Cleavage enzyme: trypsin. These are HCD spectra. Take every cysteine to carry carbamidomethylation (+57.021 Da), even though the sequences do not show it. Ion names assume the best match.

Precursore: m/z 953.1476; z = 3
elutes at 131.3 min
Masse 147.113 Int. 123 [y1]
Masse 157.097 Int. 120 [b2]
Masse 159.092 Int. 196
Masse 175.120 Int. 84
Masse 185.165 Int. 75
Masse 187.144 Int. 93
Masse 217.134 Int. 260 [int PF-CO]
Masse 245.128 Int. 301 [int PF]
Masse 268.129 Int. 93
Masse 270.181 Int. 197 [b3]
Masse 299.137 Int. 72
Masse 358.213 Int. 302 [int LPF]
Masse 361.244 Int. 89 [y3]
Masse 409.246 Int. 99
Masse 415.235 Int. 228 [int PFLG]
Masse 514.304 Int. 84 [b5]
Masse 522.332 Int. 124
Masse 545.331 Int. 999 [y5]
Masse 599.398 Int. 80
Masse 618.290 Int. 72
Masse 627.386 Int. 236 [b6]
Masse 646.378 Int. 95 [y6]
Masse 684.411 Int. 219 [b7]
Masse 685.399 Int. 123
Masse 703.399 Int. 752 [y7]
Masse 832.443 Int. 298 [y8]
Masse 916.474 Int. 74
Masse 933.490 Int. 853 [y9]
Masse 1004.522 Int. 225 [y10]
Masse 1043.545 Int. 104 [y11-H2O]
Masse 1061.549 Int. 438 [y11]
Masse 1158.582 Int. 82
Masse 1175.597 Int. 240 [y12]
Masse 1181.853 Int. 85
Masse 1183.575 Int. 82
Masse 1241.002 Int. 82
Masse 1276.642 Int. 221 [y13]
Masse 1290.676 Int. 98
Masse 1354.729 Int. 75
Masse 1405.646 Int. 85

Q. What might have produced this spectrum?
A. GVLPFLGLGGGYTGYETNGATEGTPSTIK
Estimated confidence: 99%

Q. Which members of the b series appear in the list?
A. b2, b3, b5, b6 and b7.